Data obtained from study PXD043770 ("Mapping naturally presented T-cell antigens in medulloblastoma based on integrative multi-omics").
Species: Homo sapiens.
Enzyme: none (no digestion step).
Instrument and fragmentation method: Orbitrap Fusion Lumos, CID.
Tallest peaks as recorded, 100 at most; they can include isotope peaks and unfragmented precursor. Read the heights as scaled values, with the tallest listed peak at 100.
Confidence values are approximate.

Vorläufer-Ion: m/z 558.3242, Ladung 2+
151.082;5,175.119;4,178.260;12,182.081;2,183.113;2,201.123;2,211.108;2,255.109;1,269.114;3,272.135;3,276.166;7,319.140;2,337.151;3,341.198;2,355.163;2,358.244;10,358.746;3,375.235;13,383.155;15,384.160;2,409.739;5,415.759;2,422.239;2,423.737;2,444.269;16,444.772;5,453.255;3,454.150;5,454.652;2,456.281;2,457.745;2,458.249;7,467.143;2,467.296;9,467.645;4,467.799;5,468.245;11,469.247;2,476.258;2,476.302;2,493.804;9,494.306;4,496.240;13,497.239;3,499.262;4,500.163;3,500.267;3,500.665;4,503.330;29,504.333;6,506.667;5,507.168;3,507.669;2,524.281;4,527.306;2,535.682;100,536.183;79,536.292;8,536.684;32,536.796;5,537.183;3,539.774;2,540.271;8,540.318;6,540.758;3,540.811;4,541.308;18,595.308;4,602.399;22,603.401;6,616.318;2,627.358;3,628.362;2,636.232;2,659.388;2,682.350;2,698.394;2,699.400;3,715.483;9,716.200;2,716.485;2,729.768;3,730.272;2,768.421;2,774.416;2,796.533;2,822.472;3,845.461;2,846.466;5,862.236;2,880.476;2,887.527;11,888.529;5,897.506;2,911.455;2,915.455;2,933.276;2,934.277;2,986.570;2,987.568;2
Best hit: EVGDIVKVTR
P(correct): 0.99
Other candidates: none
PTMs: none
Molecular formula: C48H86N14O16
Error: -0.7 ppm
Explained intensity: 32%
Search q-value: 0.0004
Protein match: Crk-like protein (CRKL, P46109)
Protein's organism: Homo sapiens
Neutral mass: 1114.634 Da
Order not shown by the fragments: none
Labelled peaks: y1 = 175.119 | a2 = 201.123 | b2-18 = 211.108 | y2 = 276.166 | y6(2+) = 358.244 | y6(2+)+i = 358.746 | y3 = 375.235 | b4-18 = 383.155 | b4-18+i = 384.160 | y7(2+) = 415.759 | y8(2+) = 444.269 | y8(2+)+i = 444.772 | int(DIVK) = 456.281 | y9(2+) = 493.804 | y9(2+)+i = 494.306 | b5-18 = 496.240 | b5-18+i = 497.239 | y4 = 503.330 | y4+i = 504.333 | b6-18 = 595.308 | y5 = 602.399 | y5+i = 603.401 | y6 = 715.483 | y6+i = 716.485 | b8-18 = 822.472 | y8 = 887.527 | y8+i = 888.529
Further peaks fit a co-eluting peptide: RNLDKAFSY, 2+, precursor 557.29. Ions: y1 = 182.081 | y2 = 269.114 | b4 = 499.262 | b5 = 627.358 | b6 = 698.394 | b7 = 845.461